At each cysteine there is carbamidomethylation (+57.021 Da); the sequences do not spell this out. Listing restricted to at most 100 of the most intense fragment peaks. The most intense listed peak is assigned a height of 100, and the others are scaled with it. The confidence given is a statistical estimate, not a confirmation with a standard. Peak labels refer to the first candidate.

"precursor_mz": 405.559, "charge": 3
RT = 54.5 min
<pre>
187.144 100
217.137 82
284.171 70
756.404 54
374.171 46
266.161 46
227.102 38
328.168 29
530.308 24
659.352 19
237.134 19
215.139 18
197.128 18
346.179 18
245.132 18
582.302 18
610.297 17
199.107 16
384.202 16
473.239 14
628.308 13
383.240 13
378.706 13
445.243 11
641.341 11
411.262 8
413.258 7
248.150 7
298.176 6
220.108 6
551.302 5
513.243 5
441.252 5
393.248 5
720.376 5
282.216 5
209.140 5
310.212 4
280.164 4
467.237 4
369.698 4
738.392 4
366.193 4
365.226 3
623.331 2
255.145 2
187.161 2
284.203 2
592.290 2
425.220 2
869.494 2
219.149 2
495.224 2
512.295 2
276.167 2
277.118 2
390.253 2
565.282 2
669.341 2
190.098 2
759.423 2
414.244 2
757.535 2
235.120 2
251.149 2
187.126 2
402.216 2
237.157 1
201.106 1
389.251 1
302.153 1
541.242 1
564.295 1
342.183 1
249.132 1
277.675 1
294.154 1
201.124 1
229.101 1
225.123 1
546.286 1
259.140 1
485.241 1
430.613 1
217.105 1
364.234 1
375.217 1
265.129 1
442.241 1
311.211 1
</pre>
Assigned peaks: [(284.17, "y(2)"), (383.24, "y(3)"), (530.31, "y(4)"), (659.35, "y(5)"), (756.40, "y(6)"), (378.71, "y(6)^2"), (869.49, "y(7)"), (245.13, "b(2)"), (346.18, "b(3)"), (266.16, "y(2)-H2O"), (365.23, "y(3)-H2O"), (512.30, "y(4)-H2O"), (641.34, "y(5)-H2O"), (738.39, "y(6)-H2O"), (369.70, "y(6)-H2O^2"), (328.17, "b(3)-H2O"), (441.25, "b(4)-H2O"), (217.14, "a(2)"), (187.14, "int(LT-CO)"), (197.13, "int(LT-H2O)"), (199.11, "int(PE-CO)"), (209.14, "int(VH-CO)"), (215.14, "int(LT)"), (227.10, "int(PE)"), (237.13, "int(VH)"), (277.12, "int(EF)"), (374.17, "int(PEF)"), (384.20, "int(FVH)"), (473.24, "int(PEFV)"), (513.24, "int(EFVH)"), (610.30, "int(PEFVH)")]
Candidates: {"MLTIPEFVHK": "almost certain, 99%"}
PTMs: none | Share of listed intensity explained: 80% | Backbone bonds with an ion: 7 of 9

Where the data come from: organism=Leishmania mexicana MHOM/GT/2001/U1103. Recorded for this sample: strain: MHOM/GT/2001/U1103 Cas9 T7; material: flagellar skeletons (axonemes) of promastigotes; genotype: parental (Cas9 T7); extract: detergent- and salt-insoluble flagellar skeleton fraction. Digestion: trypsin. Spectra were acquired by HCD fragmentation; the instrument was Q Exactive.